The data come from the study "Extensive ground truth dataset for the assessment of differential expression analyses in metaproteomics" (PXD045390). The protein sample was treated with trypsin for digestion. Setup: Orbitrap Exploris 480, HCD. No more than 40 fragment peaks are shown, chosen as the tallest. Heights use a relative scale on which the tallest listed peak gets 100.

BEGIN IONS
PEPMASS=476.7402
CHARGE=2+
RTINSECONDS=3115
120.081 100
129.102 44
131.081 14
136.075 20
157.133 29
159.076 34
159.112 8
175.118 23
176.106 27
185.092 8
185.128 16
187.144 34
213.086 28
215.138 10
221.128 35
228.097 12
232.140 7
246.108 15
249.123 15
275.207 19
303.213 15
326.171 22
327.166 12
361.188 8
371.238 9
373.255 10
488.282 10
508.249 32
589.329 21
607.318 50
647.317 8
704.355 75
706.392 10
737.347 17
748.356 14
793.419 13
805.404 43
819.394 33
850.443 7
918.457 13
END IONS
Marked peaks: y1 (175.12), y3 (373.26), y4 (488.28), y5 (589.33), y6 (704.36), y7 (805.40), b2 (249.12), a2 (221.13), imm(F) (120.08)
Call: FTDTDVVR, probability 99%
Modified residues: none; Elemental formula: C41H65N11O15; Calculated mass: 951.4662 Da; Intensity explained: 36%; Backbone bonds with an ion: 6 of 7; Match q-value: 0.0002; Neutral mass: 951.466 Da
Probable second peptide in the scan: TGSVVFEGR, 2+, precursor 476.24. Ions: b2 (159.08), y2 (232.14), b3 (246.11), y4 (508.25), y5 (607.32), y6 (706.39), y7 (793.42), y8 (850.44)